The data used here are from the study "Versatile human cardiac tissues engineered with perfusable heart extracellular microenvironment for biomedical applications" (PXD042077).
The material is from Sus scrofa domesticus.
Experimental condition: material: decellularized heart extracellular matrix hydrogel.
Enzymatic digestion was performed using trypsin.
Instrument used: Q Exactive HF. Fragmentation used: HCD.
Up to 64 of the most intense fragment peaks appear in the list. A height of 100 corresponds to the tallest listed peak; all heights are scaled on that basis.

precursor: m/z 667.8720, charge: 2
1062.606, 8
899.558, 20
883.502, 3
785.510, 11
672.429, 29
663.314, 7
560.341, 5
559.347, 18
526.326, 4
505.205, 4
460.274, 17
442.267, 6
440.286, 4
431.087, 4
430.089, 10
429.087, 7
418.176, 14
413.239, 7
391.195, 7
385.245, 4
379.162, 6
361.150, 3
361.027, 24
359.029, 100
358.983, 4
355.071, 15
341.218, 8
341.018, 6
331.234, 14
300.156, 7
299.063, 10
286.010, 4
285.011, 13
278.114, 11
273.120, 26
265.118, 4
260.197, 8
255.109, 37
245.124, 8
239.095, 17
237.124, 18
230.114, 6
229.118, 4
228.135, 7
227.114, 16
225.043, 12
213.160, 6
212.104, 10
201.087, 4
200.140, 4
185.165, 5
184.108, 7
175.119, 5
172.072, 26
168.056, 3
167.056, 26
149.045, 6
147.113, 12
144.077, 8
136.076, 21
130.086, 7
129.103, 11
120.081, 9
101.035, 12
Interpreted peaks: b3-H2O at 255.109, y6 at 672.429, b2 at 172.072, b3 at 273.120, Imm-Y at 136.076, y8 at 899.558, y5 at 559.347, internal TY-CO at 237.124, y4 at 460.274, y3 at 331.234, b4-H2O at 418.176, y1 at 147.113, b1 at 101.035, y7 at 785.510, internal YN at 278.114, y1-H2O at 129.103, a2 at 144.077, y9 at 1062.606, y2 at 260.197, a3 at 245.124, internal NII at 341.218, internal NI at 228.135, internal VEA at 300.156, y1-NH3 at 130.086, internal YNI at 391.195, b6 at 663.314, internal IVEA at 413.239, internal TYN at 379.162, internal IV at 213.160, y4-H2O at 442.267, internal IV-CO at 185.165, internal TY at 265.118, internal NI-CO at 200.140, internal EA at 201.087, internal NIIV at 440.286, internal VE at 229.118, internal TYN-H2O at 361.150
Candidate: (carb)-GATYNIIVEALK
Reliability: 0.90
Close rivals: none
Calculated monoisotopic mass: 1333.7242 Da
Error: +4.0 ppm
Explained intensity: 56%
Observed mass: 1333.729 Da